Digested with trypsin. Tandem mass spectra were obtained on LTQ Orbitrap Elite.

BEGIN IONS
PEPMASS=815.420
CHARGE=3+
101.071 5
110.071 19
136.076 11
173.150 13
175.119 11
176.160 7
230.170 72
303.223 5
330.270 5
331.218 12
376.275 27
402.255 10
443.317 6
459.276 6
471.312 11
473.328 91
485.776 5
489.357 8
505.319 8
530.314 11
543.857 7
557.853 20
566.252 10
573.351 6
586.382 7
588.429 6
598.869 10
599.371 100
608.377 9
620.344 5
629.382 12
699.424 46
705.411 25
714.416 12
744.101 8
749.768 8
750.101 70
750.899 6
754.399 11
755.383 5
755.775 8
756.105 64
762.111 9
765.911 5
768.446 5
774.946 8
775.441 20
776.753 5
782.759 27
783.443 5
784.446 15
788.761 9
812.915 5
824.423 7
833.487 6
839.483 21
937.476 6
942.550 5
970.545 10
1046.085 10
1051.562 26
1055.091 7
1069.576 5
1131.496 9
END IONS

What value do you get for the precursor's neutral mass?
Taking the proton mass 1.00728 off the m/z and then multiplying by 3 gives 2443.238 Da.

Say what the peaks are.
y1	376.28
y2	473.33
y4	699.42
b1	331.22
b2	402.26
b3	459.28
b4	530.31
b5	629.38
b8^2	557.85
b11^2	754.40
y5-H3PO4	768.45
y6-H3PO4	839.48
y8-H3PO4	1051.56
b9-H3PO4^2	599.37
b11-H3PO4^2	705.41
b13-H3PO4^2	824.42
a1	303.22
p-H3PO4^3	782.76
tag ion	230.17

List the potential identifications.
(tmt)-TAGAVAGK(tmt)T(ph)PDAS(ph)PEPK(tmt) - confident

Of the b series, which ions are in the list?
b1, b2, b3, b4, b5, b8 and b11.

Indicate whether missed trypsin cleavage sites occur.
The chain stayed uncut after K8, which makes 1.